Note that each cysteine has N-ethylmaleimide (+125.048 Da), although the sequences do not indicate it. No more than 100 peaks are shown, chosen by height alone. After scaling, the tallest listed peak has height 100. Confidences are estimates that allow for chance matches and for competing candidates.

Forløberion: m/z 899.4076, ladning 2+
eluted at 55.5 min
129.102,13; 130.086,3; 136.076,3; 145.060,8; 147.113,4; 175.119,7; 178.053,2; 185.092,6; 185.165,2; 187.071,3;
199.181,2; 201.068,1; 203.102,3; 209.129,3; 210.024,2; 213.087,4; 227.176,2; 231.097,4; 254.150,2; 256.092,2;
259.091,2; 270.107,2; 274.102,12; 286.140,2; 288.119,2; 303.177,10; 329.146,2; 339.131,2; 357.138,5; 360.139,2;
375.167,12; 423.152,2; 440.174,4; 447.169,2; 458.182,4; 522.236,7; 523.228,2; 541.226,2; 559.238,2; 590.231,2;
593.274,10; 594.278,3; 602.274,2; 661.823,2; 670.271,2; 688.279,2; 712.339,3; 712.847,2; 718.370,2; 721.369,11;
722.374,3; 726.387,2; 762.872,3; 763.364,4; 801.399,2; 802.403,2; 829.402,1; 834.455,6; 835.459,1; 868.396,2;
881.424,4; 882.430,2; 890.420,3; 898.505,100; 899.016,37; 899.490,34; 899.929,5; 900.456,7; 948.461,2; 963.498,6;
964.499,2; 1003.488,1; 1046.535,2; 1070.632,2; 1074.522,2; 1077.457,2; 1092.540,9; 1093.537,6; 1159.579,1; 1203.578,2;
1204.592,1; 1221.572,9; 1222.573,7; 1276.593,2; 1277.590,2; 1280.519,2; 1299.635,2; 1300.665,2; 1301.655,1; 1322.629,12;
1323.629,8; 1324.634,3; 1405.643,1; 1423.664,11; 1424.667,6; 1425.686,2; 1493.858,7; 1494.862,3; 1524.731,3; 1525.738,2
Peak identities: y1 +K (147.113), y2 +C (375.167), y3 +F (522.236), y4 +A (593.274), y5 +K (721.369), y6 +I (834.455), y7 +E (963.498), y8 +E (1092.540), y9 +E (1221.572), y10 +T (1322.629), y10^2 (661.823), y12 +TT (1524.731), y12^2 (762.872), b2 +SG (145.060), b3 +E (274.102), b10 (1077.457), b12 +KA (1276.593), b13 +F (1423.664), b13^2 (712.339), y1-H2O (129.102), y1-NH3 (130.086), y8-H2O (1074.522), y9-H2O (1203.578), b3-H2O (256.092), b4-H2O (357.138), b5-H2O (458.182), b6-H2O (559.238), b7-H2O (688.279), b13-H2O (1405.643), prec-H2O^2 (890.420), int(TT-H2O) (185.092), int(GE) (187.071), int(TT) (203.102), int(ET-H2O) (213.087), int(ET) (231.097), int(EE) (259.091), int(GET-H2O) (270.107), int(GET) (288.119), int(TEE) (360.139), int(AFC) (447.169), y4 iso1 (594.278), b13^2 iso1 (712.847), y5 iso1 (722.374), y6 iso1 (835.459), y7 iso1 (964.499), y8 iso1 (1093.537), y9-H2O iso1 (1204.592), y9 iso1 (1222.573), b12 iso1 (1277.590), y10 iso1 (1323.629), y10 iso2 (1324.634), b13 iso1 (1424.667), y12 iso1 (1525.738)
Sequence: SGETTTEEEIKAFCK 90%
Share of listed intensity explained: 46% | Cleavages seen: 12 of 14 | Neutral mass: 1796.801 Da

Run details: The analysed material came from Rattus norvegicus. Sample conditions: material: cardiac mitochondria; treatment: ex vivo ischemia-reperfusion; medium: hyperglycemic Krebs-Henseleit buffer. For digestion, trypsin was used. Instrument used: Q Exactive HF.